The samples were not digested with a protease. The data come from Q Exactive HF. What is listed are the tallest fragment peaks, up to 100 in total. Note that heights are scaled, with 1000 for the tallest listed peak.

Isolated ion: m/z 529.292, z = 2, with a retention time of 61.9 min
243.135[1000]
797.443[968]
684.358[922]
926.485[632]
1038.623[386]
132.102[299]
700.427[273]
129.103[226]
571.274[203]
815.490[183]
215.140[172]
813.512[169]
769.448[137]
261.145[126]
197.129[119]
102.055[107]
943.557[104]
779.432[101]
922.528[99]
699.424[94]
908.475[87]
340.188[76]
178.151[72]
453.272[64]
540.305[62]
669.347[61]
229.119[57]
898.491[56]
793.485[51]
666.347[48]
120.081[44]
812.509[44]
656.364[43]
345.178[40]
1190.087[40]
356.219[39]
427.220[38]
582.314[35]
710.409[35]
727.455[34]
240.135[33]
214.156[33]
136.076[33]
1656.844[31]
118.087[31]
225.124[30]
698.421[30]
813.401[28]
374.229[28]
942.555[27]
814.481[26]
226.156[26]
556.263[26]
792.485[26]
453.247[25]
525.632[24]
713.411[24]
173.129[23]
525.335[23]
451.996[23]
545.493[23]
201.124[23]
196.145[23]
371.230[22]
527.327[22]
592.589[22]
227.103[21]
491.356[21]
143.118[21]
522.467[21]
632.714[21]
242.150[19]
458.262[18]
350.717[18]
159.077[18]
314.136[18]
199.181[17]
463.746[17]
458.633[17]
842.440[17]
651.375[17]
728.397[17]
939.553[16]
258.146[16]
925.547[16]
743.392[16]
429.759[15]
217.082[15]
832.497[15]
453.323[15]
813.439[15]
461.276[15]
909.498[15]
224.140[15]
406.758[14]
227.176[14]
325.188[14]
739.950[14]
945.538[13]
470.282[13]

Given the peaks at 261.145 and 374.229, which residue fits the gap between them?
Taking the difference yields 113.084, in agreement with leucine or isoleucine (L/I), residue mass 113.084.

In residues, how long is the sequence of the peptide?
Its length is 9 residues.

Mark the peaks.
| m/z | ion |
|---|---|
| 132.102 | y(1) +L |
| 261.145 | y(2) +E |
| 374.229 | y(3) +L |
| 713.411 | y(6) +PEL |
| 258.146 | b(2) +KE |
| 345.178 | b(3) +S |
| 571.274 | b(5) +PE |
| 684.358 | b(6) +L |
| 797.443 | b(7) +L |
| 926.485 | b(8) +E |
| 463.746 | b(8)++ |
| 243.135 | y(2)-H2O |
| 356.219 | y(3)-H2O |
| 240.135 | b(2)-H2O |
| 666.347 | b(6)-H2O |
| 779.432 | b(7)-H2O |
| 908.475 | b(8)-H2O |
| 656.364 | a(6) |
| 769.448 | a(7) |
| 898.491 | a(8) |
| 199.181 | int LL-CO |
| 217.082 | int ES |
| 227.103 | int PE |
| 227.176 | int LL |
| 314.136 | int ESP |
| 340.188 | int PEL |
| 427.220 | int SPEL |
| 453.272 | int PELL |
| 582.314 | int PELLE |
| 102.055 | imm E |

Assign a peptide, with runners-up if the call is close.
KESPELLEL [confident]